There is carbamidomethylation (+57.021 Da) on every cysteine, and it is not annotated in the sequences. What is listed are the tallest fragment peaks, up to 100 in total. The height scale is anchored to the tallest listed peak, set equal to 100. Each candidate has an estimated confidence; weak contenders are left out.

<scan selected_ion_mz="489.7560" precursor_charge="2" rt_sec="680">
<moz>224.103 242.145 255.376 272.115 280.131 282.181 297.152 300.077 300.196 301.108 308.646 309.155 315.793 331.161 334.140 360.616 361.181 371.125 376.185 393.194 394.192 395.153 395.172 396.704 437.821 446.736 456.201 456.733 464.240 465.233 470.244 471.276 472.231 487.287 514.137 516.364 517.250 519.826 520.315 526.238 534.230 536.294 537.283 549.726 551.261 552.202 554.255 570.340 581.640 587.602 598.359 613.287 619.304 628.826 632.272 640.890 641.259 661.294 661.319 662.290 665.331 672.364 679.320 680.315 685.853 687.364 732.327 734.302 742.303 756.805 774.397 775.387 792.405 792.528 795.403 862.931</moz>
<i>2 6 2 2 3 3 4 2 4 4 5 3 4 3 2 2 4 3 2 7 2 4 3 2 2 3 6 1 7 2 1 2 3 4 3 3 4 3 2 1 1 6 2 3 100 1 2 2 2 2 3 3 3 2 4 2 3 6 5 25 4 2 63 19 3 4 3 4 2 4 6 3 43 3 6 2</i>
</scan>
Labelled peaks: {"551.261": "y5", "679.320": "y6", "792.405": "y7", "662.290": "y6-NH3", "393.194": "y3", "774.397": "y7-H2O", "661.319": "y6-H2O", "300.196": "b3", "282.181": "b3-H2O", "331.161": "y6-H2O 2+", "775.387": "y7-NH3", "224.103": "y4-NH3 2+", "396.704": "y7 2+", "534.230": "y5-NH3"}
Rank 1: SVIQSASMR (0.98)
Chemical formula: C39H71N13O14S | Theoretical neutral mass: 977.4964 Da | Share of listed intensity explained: 57% | Bond coverage: 4 of 8 | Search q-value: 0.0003 | Precursor neutral mass: 977.497 Da | Residues the ladder does not order: S1-V2, S5-A6, S7-R9

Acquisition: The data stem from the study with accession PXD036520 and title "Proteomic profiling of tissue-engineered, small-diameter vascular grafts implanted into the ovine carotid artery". Origin (species): Ovis aries. The protease here was trypsin. Which instrument? timsTOF Pro.